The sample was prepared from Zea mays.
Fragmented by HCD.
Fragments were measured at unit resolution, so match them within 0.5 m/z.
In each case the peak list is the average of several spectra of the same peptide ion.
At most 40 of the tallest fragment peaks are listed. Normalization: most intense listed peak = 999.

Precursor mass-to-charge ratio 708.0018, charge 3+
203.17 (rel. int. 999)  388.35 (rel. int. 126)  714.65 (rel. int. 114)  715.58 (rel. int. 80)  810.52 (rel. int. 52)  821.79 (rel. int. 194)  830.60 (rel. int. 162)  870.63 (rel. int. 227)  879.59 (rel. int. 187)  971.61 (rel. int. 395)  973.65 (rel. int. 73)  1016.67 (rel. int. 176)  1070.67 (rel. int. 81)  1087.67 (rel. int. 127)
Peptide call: FMPSQADEEAHQLSYLQK (90%)
Mods: none
Explained intensity: 35%
Cleavages seen: 5 of 17
Order not shown by the fragments: F1-S4, Q5-E9, Q12-Y15, L16-K18
Fragment matches: y3 388.35; y14-H2O²⁺ or y14-NH3²⁺ 821.79; y14²⁺ 830.60; y7 879.59; y8 1016.67; y9-NH3 1070.67; y9 1087.67